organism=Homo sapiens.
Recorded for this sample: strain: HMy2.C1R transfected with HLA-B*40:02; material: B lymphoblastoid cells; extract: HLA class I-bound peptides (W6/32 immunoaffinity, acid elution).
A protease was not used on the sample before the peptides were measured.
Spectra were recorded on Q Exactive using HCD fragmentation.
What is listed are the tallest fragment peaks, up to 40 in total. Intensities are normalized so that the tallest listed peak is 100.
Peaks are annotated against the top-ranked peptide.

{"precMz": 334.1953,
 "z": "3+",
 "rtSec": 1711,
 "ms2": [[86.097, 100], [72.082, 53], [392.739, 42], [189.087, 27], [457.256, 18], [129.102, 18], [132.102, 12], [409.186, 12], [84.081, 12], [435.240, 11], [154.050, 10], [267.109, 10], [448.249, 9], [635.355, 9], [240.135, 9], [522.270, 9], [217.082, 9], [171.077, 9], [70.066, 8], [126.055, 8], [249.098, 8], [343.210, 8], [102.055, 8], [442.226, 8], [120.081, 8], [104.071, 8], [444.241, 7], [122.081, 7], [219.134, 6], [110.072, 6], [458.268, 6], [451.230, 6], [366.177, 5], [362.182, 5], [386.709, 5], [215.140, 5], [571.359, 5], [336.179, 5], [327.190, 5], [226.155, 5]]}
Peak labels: 70.066 -> Imm-P | 84.081 -> Imm-K-NH3 | 86.097 -> Imm-L/I | 102.055 -> Imm-E | 132.102 -> y1 | 215.140 -> a2 | 219.134 -> y2 | 435.240 -> b8++ | 444.241 -> y8++
Candidate peptides: {"LEKEGPKSL": "65%", "KPSDLQLSL": "10%"}
The fragments do not clearly separate these candidates.
Measured neutral mass: 999.564 Da